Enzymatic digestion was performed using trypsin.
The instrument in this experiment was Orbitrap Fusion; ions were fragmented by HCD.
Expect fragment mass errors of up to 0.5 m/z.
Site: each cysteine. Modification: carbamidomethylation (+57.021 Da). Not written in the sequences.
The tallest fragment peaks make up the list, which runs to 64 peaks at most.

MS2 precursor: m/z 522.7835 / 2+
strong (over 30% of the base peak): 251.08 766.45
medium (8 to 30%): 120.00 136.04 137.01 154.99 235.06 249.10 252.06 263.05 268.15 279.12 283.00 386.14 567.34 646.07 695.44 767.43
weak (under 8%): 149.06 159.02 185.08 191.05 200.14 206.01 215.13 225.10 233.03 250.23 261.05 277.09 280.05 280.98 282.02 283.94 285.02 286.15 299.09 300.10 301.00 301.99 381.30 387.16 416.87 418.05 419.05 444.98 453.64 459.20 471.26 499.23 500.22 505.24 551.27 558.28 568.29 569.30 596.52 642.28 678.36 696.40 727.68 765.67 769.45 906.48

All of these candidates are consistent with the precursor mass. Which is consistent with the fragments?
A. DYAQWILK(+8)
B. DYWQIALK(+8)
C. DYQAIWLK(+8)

Candidate A. Matched fragment ions of the b and y series: 8 for A, 4 for B and 6 for C.

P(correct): 99%
Fragment matches:
* 154.99 = y1
* 268.15 = y2
* 381.30 = y3
* 567.34 = y4
* 695.44 = y5
* 766.45 = y6
* 279.12 = b2
* 678.36 = y5-NH3
* 261.05 = b2-H2O
* 251.08 = a2
* 136.04 = imm(Y)
* 159.02 = imm(W)
* 568.29 = y4 isotope
* 696.40 = y5 isotope
* 767.43 = y6 isotope